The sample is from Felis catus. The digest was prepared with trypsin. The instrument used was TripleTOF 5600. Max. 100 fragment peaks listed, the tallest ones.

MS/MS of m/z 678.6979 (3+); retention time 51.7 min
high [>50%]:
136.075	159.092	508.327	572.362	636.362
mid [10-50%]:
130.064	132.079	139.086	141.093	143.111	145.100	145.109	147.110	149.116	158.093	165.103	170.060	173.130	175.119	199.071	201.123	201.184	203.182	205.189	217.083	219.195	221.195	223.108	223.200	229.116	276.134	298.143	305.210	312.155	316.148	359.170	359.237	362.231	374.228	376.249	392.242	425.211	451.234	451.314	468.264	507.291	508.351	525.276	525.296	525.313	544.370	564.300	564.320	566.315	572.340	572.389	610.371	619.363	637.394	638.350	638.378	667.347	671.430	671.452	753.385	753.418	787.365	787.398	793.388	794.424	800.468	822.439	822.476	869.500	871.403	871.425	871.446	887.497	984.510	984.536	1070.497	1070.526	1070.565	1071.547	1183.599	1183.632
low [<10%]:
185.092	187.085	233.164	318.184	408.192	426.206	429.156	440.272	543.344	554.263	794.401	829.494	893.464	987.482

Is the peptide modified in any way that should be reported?
Yes - an iTRAQ 8-plex tag on the N-terminus.

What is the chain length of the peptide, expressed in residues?
A total of 15 residues.

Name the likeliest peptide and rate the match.
#1 (itraq8)-GPIVESYIGFIESYR (almost certain, 99%)

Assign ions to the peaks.
immonium Y: 136.075
y1-NH3: 158.093
y1: 175.119
intact tag: 305.210
internal-VES: 316.148
b1: 362.231
y3-NH3: 408.192
y3: 425.211
a3: 544.370
y4: 554.263
b3: 572.362
y5: 667.347
b4: 671.430
b5: 800.468
b6-H2O: 869.500
y7: 871.425
b6: 887.497
y8: 984.510

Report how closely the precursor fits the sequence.
Error -2.8 ppm vs. calculated m/z 678.6998.

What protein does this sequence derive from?
Dipeptidyl aminopeptidase III (P3H1, A0ABI8ASH2), residues 407 to 421.